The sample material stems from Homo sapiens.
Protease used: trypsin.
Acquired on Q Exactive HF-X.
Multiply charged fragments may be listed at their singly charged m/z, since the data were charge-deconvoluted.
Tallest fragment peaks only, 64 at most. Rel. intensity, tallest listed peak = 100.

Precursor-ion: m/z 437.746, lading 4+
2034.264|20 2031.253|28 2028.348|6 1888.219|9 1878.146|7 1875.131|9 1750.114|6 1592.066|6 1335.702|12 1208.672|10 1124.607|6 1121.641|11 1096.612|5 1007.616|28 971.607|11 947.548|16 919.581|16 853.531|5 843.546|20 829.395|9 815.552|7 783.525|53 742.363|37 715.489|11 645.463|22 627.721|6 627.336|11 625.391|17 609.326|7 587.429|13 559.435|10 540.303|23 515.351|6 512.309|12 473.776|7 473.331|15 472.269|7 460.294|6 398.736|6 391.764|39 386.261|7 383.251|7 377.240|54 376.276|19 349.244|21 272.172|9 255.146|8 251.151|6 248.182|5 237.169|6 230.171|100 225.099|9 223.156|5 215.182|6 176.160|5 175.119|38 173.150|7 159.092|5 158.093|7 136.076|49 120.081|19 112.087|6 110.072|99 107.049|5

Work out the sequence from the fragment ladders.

The neutral mass is 1746.955 Da for the 4+ precursor at m/z 437.746.

Take water plus a proton (19.018) as the start and read the y series from the C-terminus:
y1 175.119: +156.101 = R
y3 645.463: +470.344 = a mass that would fit K(+229.16) + L/I
y5 919.581: +274.118 = tentatively H + H
y7 1121.641: +202.060 = a mass that would fit A + M, or D + S
y8 1208.672: +87.031 = S
What remains between the final y ion and the whole peptide (MH+)? 539.29 = a mass that would fit F + Y, after taking off the terminal +229.16

The b ladder begins at 1.007 (a proton) and is read from the N-terminus:
b1 377.240: +376.233 = F with the terminal +229.16
b2 540.303: +163.063 = Y
b3 627.336: +87.033 = S
b4 742.363: +115.027 = D
b5 829.395: +87.032 = S

Sequence with mass gaps: (tmt)-FYSDS<274.118><470.344>R.

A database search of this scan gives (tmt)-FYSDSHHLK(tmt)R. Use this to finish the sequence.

Gap 274.118 -> HH (274.118)
Gap 470.344 -> LK(tmt) (470.342)
The peptide's calculated mass is 1746.957 Da.

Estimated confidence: confident
Assignments: 110.072 [Imm-H]; 112.087 [Imm-R-NH3]; 120.081 [Imm-F]; 136.076 [Imm-Y]; 158.093 [y1-NH3+]; 175.119 [y1+]; 223.156 [int HL-CO]; 225.099 [int SH]; 230.171 [intact tag]; 251.151 [int HL]; 349.244 [a1+]; 377.240 [b1+]; 383.251 [y4-NH3++]; 391.764 [y4++]; 460.294 [y5++]; 512.309 [a2+]; 515.351 [y2-NH3+]; 540.303 [b2+]; 609.326 [b3-H2O+]; 627.336 [b3+]; 645.463 [y3+]; 742.363 [b4+]; 829.395 [b5+]; 919.581 [y5+]; 1121.641 [y7+]; 1208.672 [y8+]